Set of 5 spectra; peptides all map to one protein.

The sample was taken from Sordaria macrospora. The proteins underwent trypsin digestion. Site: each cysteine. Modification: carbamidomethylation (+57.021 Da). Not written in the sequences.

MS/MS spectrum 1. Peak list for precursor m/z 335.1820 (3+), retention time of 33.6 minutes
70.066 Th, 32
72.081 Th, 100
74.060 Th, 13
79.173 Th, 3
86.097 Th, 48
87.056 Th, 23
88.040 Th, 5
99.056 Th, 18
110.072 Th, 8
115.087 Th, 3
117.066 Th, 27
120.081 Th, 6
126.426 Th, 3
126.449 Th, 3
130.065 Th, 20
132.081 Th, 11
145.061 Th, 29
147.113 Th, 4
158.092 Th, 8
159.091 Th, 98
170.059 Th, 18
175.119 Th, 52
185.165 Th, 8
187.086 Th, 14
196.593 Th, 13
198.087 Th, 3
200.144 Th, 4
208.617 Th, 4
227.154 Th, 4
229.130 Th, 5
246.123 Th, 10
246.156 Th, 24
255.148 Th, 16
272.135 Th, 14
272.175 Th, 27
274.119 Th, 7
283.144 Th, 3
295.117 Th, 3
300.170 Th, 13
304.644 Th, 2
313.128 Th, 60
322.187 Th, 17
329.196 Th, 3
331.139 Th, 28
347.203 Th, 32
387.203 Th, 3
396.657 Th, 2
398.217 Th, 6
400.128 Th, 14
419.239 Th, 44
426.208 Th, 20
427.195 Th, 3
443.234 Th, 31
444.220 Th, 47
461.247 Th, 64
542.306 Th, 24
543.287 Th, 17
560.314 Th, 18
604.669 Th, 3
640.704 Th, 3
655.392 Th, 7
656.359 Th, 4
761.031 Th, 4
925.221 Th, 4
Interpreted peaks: 175.119 -> y1 +R | 246.156 -> y2 +A | 347.203 -> y3 +T | 461.247 -> y4 +N | 560.314 -> y5 +V | 145.061 -> b2 +GS | 331.139 -> b3 +W | 444.220 -> b4 +L | 543.287 -> b5 +V | 158.092 -> y1-NH3 | 229.130 -> y2-NH3 | 329.196 -> y3-H2O | 443.234 -> y4-H2O | 542.306 -> y5-H2O | 655.392 -> y6-H2O | 313.128 -> b3-H2O | 426.208 -> b4-H2O | 117.066 -> a2 | 246.123 -> internal SW-CO | 272.175 -> internal WL-CO | 274.119 -> internal SW | 300.170 -> internal WL | 387.203 -> internal SWL | 72.081 -> imm. V | 74.060 -> imm. T | 86.097 -> imm. L/I | 87.056 -> imm. N | 159.091 -> imm. W
Plausible peptides:
#1 GSWLVNTAR [secure, 99%]

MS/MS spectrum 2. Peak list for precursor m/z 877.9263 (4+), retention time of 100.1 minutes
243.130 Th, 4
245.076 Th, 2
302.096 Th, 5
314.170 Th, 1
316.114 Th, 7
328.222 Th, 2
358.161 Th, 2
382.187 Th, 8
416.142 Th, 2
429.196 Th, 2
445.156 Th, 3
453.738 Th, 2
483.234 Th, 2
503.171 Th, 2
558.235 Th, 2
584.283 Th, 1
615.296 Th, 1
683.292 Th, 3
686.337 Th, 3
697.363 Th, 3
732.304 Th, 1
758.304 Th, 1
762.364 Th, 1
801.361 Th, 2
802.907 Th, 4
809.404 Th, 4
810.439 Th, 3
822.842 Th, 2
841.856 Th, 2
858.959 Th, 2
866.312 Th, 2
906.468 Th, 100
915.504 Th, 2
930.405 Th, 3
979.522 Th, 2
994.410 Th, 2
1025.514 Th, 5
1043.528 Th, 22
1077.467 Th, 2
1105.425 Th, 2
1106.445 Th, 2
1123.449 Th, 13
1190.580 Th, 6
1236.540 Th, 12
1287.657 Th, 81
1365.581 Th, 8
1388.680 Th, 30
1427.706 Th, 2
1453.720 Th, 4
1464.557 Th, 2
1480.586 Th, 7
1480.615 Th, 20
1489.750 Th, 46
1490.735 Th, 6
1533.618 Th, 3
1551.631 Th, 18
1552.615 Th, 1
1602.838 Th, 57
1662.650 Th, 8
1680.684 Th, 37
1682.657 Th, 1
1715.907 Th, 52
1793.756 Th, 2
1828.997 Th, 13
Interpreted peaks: 809.404 -> y7 | 906.468 -> y8 +P | 453.738 -> y8 2+ | 1043.528 -> y9 +H | 1190.580 -> y10 +F | 1287.657 -> y11 +P | 1388.680 -> y12 +T | 1489.750 -> y13 +T | 1602.838 -> y14 +I | 1715.907 -> y15 +I | 1828.997 -> y16 +I | 979.522 -> y17 2+ +E | 302.096 -> b3 +DGE | 416.142 -> b4 +N | 503.171 -> b5 +S | 866.312 -> b8 +TFD | 994.410 -> b9 +K | 1123.449 -> b10 +E | 1236.540 -> b11 +L | 1365.581 -> b12 +E | 683.292 -> b12 2+ | 1480.615 -> b13 +D | 1551.631 -> b14 +A | 1680.684 -> b15 +E | 1793.756 -> b16 +I | 1025.514 -> y9-H2O | 686.337 -> y12-NH3 2+ | 1105.425 -> b10-H2O | 1106.445 -> b10-NH3 | 732.304 -> b13-NH3 2+ | 1533.618 -> b14-H2O | 1662.650 -> b15-H2O | 245.076 -> internal ED | 314.170 -> internal AEI | 316.114 -> internal EDA | 328.222 -> internal IIT | 358.161 -> internal LED | 382.187 -> internal PFH | 429.196 -> internal LEDA | 445.156 -> internal EDAE | 483.234 -> internal TPFH
Plausible peptides:
#1 DGENSTFDKELEDAEIIITTPFHPGYLTAER [secure, 99%]

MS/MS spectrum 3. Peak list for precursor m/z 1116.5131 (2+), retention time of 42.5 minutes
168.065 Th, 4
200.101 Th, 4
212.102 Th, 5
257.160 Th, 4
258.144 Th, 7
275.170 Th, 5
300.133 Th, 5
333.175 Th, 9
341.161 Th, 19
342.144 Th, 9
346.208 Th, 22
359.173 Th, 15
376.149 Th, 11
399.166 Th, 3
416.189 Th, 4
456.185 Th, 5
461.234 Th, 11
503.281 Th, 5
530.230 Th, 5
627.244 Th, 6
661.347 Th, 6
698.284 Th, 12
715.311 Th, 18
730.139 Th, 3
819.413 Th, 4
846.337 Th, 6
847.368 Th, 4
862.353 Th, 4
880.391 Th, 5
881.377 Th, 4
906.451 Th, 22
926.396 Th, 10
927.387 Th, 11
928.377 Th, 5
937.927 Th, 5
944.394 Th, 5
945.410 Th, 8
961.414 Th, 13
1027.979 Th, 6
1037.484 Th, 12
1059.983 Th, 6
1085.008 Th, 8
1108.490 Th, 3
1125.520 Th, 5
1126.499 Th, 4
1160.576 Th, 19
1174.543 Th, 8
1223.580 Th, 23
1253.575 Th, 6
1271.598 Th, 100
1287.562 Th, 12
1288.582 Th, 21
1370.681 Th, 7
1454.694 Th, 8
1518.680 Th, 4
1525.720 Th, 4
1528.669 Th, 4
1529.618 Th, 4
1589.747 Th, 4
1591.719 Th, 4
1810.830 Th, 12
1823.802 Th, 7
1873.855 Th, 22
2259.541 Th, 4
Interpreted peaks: 275.170 -> y2 +QK | 346.208 -> y3 +A | 461.234 -> y4 +D | 661.347 -> y6 +SL | 819.413 -> y8 +GT | 906.451 -> y9 +S | 1037.484 -> y10 +M | 1174.543 -> y11 +H | 1271.598 -> y12 +P | 1370.681 -> y13 +V | 880.391 -> y17 2+ | 1873.855 -> y19 +GG | 212.102 -> b2 +NP | 359.173 -> b3 +F | 416.189 -> b4 +G | 530.230 -> b6 +GG | 715.311 -> b8 +NA | 862.353 -> b9 +M[Oxidation] | 961.414 -> b10 +V | 257.160 -> y2-H2O | 258.144 -> y2-NH3 | 1253.575 -> y12-H2O | 341.161 -> b3-H2O | 342.144 -> b3-NH3 | 399.166 -> b4-NH3 | 456.185 -> b5-NH3 | 627.244 -> b7-NH3 | 698.284 -> b8-NH3 | 944.394 -> b10-NH3 | 200.101 -> internal AQ
Plausible peptides:
#1 NPFGGGNAM[Oxidation]VPHMSGTSLDAQK [secure, 99%]

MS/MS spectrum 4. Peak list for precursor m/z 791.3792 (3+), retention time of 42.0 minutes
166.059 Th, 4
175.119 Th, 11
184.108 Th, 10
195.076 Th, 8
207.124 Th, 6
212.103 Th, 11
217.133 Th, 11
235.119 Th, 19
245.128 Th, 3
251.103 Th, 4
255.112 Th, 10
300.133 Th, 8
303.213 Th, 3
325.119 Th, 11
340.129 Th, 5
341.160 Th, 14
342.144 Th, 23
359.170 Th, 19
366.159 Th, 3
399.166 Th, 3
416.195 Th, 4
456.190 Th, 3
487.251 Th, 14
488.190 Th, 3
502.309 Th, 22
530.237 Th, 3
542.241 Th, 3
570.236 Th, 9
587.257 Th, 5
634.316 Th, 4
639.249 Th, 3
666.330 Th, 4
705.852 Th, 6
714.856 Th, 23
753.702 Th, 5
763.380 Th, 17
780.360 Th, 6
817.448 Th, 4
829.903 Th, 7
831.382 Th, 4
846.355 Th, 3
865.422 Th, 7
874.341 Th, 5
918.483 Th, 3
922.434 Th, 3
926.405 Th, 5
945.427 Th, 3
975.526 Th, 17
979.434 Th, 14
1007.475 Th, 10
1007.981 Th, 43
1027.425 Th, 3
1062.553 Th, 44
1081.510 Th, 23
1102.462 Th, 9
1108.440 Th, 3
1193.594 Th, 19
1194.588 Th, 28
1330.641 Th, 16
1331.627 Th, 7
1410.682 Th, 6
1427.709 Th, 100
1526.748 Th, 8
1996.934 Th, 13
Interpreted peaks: 175.119 -> y1 +R | 303.213 -> y2 +K | 502.309 -> y4 +AQ | 817.448 -> y7 +SLD | 918.483 -> y8 +T | 975.526 -> y9 +G | 1062.553 -> y10 +S | 1193.594 -> y11 +M | 1330.641 -> y12 +H | 1427.709 -> y13 +P | 1526.748 -> y14 +V | 1007.475 -> y20 2+ | 212.103 -> b2 +NP | 359.170 -> b3 +F | 416.195 -> b4 +G | 530.237 -> b6 +GG | 846.355 -> b9 +NAM | 945.427 -> b10 +V | 1410.682 -> y13-NH3 | 705.852 -> y13-NH3 2+ | 1996.934 -> y20-NH3 | 195.076 -> b2-NH3 | 341.160 -> b3-H2O | 342.144 -> b3-NH3 | 399.166 -> b4-NH3 | 456.190 -> b5-NH3 | 184.108 -> a2 | 207.124 -> internal PH-CO | 217.133 -> internal PF-CO | 235.119 -> internal PH | 245.128 -> internal PF | 366.159 -> internal PHM | 1194.588 -> y11 13C
Plausible peptides:
#1 NPFGGGNAMVPHMSGTSLDAQKR [secure, 99%]
Another precursor seems to contribute: KDGEAEDEIDYEDDDFPAGDK [z=3] - 487.251 -> y5 | 634.316 -> y6 | 874.341 -> b8 | 1108.440 -> y10

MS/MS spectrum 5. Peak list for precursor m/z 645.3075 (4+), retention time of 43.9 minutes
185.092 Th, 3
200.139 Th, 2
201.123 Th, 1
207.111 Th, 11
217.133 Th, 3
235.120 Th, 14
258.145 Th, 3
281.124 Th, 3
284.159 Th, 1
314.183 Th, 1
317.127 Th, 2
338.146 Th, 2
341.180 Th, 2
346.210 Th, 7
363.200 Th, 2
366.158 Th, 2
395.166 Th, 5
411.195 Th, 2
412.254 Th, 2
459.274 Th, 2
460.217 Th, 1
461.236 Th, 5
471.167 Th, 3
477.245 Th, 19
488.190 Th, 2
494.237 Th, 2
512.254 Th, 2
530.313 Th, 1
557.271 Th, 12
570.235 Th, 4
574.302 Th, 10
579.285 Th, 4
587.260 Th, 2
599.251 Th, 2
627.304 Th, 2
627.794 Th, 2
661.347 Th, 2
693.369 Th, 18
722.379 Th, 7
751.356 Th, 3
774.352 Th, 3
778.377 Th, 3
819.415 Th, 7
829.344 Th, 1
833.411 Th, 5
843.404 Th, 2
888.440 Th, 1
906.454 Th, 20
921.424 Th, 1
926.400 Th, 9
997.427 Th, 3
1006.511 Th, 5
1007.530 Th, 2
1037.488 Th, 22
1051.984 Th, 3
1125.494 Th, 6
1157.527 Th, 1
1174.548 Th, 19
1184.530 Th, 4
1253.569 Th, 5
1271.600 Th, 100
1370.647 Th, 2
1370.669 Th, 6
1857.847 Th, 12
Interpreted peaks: 346.210 -> y3 +AQK | 461.236 -> y4 +D | 661.347 -> y6 +SL | 819.415 -> y8 +GT | 906.454 -> y9 +S | 1037.488 -> y10 +M | 1174.548 -> y11 +H | 1271.600 -> y12 +P | 1370.669 -> y13 +V | 751.356 -> y14 2+ +M | 1857.847 -> y19 | 363.200 -> b3 +YAK | 477.245 -> b4 +N | 574.302 -> b5 +P | 778.377 -> b7 +FG | 258.145 -> y2-NH3 | 888.440 -> y9-H2O | 1157.527 -> y11-NH3 | 627.304 -> y12-H2O 2+ | 627.794 -> y12-NH3 2+ | 460.217 -> b4-NH3 | 557.271 -> b5-NH3 | 207.111 -> a2 | 200.139 -> internal AK | 201.123 -> internal SL | 235.120 -> internal PH | 314.183 -> internal AKN | 317.127 -> internal NAM | 366.158 -> internal PHM
Plausible peptides:
#1 YAKNPFGGGNAMVPHMSGTSLDAQK [secure, 99%]

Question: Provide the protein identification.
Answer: Formate dehydrogenase (SMACR_02657, A0A8S9A2M9).

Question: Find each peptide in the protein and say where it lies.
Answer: DGENSTFDKELEDAEIIITTPFHPGYLTAER (122-152), GSWLVNTAR (324-332), YAKNPFGGGNAMVPHMSGTSLDAQK (371-395), NPFGGGNAMVPHMSGTSLDAQK (374-395), NPFGGGNAMVPHMSGTSLDAQKR (374-396).

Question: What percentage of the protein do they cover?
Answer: A total of 66 of 450 residues (15%).